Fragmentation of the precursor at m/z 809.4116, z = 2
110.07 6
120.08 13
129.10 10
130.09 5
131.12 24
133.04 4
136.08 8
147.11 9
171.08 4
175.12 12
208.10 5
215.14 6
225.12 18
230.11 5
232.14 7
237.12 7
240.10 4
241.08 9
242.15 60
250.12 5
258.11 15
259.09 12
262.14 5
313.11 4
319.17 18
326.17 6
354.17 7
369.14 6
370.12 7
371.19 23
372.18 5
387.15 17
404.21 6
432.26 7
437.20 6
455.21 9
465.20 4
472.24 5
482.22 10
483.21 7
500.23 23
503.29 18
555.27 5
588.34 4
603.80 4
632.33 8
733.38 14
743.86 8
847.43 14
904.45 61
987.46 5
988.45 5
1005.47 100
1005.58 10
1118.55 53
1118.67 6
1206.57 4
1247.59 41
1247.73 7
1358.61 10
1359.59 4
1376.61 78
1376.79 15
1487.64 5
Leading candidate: IQEEITGNTEALSGR (confident)
Chemical formula: C66H112N20O27 | Theoretical neutral mass: 1616.8006 Da | Mass error: +5.0 ppm | Cleavages seen: 12 of 14 | Precursor neutral mass: 1616.809 Da | Stretches of unproven order: I1-Q2, I5-T6
Annotation: 175.12 (y1) | 225.12 (b2-17) | 232.14 (y2) | 242.15 (b2) | 319.17 (y3) | 354.17 (b3-17) | 369.14 (QEE-18 internal) | 371.19 (b3) | 372.18 (EEI internal) | 387.15 (QEE internal) | 432.26 (y4) | 472.24 (a4) | 482.22 (b4-18) | 483.21 (b4-17) | 500.23 (b4) | 503.29 (y5) | 632.33 (y6) | 733.38 (y7) | 743.86 (y14-18^2+) | 847.43 (y8) | 904.45 (y9)

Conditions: Species sampled: Homo sapiens. Sample details: clinical group: histologically normal; time: adult; material: ovary; extract: basic reversed-phase peptide fractionation; method: basic reversed-phase fractionation, LTQ Orbitrap Elite; fraction: 23. Fragmentation | HCD.